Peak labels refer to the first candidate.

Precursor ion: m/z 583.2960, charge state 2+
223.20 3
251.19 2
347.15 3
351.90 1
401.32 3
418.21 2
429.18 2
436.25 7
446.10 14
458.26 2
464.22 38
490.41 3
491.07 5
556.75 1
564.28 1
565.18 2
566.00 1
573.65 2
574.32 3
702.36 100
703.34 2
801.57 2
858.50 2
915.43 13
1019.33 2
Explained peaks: 702.36 is y7, 401.32 is y8++, 915.43 is y10, 251.19 is b2, 464.22 is b5, 1019.33 is b11, 347.15 is b4-H2O, 446.10 is b5-H2O, 223.20 is a2, 436.25 is a5, 574.32 is precursor-H2O++, 703.34 is y7 13C
Putative IDs:
#1 SYGGVPSSNAVK, fairly confident, 90%
Mods: none; Elemental formula: C50H80N14O18; Precursor mass error: -0.0 ppm; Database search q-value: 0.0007; Observed mass: 1164.577 Da; Specificity: one end was not made by the enzyme

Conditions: Biological source: Verticillium longisporum. Sample details: strain: Vl43; material: culture supernatant (exoproteome); medium: simulated xylem medium; time: 4 days in test medium after 4 days pre-culture. Digestion: trypsin. The mass spectrometer used was LTQ Orbitrap Velos, with CID as the fragmentation method. Low-resolution MS/MS; allow 0.5 m/z on fragment masses.